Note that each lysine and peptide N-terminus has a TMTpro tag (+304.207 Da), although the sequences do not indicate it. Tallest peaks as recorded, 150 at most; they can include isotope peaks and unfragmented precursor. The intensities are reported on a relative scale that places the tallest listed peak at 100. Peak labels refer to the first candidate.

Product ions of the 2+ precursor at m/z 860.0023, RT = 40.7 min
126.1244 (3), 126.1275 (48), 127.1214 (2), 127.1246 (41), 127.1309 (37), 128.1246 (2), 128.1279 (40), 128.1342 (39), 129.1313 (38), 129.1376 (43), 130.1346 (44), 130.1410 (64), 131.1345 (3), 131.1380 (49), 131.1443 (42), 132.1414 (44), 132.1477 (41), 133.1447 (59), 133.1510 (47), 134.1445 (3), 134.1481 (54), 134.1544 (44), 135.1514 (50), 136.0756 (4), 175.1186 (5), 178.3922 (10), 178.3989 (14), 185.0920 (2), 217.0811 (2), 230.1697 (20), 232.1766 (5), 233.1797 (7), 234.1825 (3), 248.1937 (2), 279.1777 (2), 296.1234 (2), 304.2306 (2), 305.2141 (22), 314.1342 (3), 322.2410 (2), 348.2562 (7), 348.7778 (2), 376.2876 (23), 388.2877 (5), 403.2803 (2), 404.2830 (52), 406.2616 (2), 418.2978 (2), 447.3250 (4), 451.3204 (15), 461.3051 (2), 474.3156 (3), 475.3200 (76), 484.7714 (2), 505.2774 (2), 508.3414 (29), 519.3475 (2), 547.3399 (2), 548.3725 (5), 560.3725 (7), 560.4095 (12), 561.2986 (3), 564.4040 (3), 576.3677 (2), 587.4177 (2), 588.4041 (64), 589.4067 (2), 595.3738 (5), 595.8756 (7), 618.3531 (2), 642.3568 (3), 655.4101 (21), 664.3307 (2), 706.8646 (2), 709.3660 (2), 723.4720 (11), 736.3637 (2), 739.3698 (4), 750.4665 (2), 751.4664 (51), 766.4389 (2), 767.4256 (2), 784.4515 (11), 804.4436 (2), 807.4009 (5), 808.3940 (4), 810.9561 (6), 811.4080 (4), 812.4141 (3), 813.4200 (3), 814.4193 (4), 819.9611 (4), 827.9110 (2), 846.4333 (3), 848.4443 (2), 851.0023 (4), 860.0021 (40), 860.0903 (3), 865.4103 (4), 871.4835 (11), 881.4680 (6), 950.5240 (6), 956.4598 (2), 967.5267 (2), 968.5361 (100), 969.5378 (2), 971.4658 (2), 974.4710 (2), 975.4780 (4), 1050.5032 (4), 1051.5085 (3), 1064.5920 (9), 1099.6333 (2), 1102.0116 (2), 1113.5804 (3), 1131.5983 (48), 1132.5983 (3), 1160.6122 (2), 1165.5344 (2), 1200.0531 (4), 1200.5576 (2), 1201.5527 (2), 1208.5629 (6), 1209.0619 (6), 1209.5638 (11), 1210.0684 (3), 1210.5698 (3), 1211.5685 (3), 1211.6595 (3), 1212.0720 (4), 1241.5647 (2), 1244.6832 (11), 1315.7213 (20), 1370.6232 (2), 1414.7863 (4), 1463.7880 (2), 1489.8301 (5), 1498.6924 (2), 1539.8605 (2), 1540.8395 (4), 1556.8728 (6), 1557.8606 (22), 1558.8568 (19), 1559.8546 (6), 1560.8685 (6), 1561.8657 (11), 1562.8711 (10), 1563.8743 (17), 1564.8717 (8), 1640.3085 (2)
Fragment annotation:
451.32,y1 +K
508.34,y2 +G
655.41,y3 +F
784.45,y4 +E
871.48,y5 +S
968.54,y6 +P
484.77,y6^2+
1131.60,y7 +Y
1244.68,y8 +I
1315.72,y9 +A
404.28,b1 +V
475.32,b2 +A
588.40,b3 +I
751.47,b4 +Y
1064.59,b7 +PSE
1211.66,b8 +F
766.44,y4-18
767.43,y4-17
950.52,y6-18
1113.58,y7-18
376.29,a1
447.33,a2
560.41,a3
723.47,a4
851.00,p-18^2+
860.00,p^2+
185.09,int PS
217.08,int SE
296.12,int PSE-18
314.13,int PSE
136.08,imm Y
305.21,intact tag
126.12,reporter
126.13,reporter
127.12,reporter
127.12,reporter
127.13,reporter
128.12,reporter
128.13,reporter
128.13,reporter
129.13,reporter
129.14,reporter
130.13,reporter
130.14,reporter
131.13,reporter
131.14,reporter
131.14,reporter
132.14,reporter
132.15,reporter
133.14,reporter
133.15,reporter
134.14,reporter
134.15,reporter
134.15,reporter
135.15,reporter
589.41,b3 M+1
969.54,y6 M+1
1132.60,y7 M+1
What it could be:
#1 VAIYPSEFGK [almost certain, 99%]
Molecular formula: C69[13C]14H129N13[15N]4O21 | Calculated mass: 1717.9900 Da | Share of listed intensity explained: 79% | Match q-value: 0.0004 | Protein's organism: Saccharomyces cerevisiae | Residues whose order the peaks leave open: none

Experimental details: Sample from Saccharomyces cerevisiae. Sample details: strain: W303; material: cells; genotype: wild type; medium: YEPD (yeast extract, peptone, glucose); method: TMT isobaric labelling. Digestion of the proteins employed trypsin. Fragmentation was done with HCD.